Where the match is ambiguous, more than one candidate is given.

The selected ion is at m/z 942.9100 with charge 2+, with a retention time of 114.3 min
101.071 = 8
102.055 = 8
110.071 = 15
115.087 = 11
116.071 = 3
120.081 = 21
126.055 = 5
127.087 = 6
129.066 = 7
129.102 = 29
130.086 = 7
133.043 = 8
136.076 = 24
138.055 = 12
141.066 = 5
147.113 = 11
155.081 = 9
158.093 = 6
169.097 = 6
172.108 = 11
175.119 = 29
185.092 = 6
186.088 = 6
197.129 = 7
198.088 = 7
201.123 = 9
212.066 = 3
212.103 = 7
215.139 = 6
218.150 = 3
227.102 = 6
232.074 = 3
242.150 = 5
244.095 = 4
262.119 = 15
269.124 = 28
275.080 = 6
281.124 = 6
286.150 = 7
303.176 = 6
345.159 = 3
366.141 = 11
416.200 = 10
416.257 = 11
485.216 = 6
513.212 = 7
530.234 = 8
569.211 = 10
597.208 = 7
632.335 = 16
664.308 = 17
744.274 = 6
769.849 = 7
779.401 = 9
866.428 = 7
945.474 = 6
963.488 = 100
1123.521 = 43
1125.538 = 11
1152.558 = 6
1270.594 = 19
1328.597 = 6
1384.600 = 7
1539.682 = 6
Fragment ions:
  175.12 y1 +R
  303.18 y2 +Q
  416.26 y3 +L
  632.34 y5 +SE
  779.40 y6 +F
  866.43 y7 +S
  963.49 y8 +P
  1123.52 y9 +C[Carbamidomethyl]
  1270.59 y10 +F
  769.85 y13(2+) +PGN
  232.07 b2 +AC[Carbamidomethyl]
  158.09 y1-17
  286.15 y2-17
  945.47 y8-18
  597.21 b7-17
  744.27 b8-17
  127.09 int. GP-28
  155.08 int. GP
  185.09 int. PS
  212.10 int. GGP
  242.15 int. LQ
  262.12 int. NF
  269.12 int. PGN
  275.08 int. C[Carbamidomethyl]GG
  101.07 imm(Q)
  102.06 imm(E)
  120.08 imm(F)
  133.04 imm(C(cam))
Ranking:
#1 AC[Carbamidomethyl]GGPGNFC[Carbamidomethyl]PSFSELQR picked at isotope +1 (prob. 85%)
#2 AC[Carbamidomethyl]GGPGN[Deamidated]FC[Carbamidomethyl]PSFSELQR (prob. 5%)
Deamidation and a 13C precursor both add about 1 Da.
Mods: carbamidomethylation on C2 and carbamidomethylation on C9; Chemical formula: C79H118N24O26S2; Calculated mass: 1882.8091 Da; Explained intensity: 57%; Cleavages seen: 11 of 16; Order taken from the database: A1-C2, P5-N7, S13-E14

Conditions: This one is from Homo sapiens. Sample conditions: material: peripheral blood mononuclear cells; treatment: inflammatory stimulation plus dexamethasone; extract: cytoplasmic proteins. The protease used was trypsin. Fragmentation was done with HCD.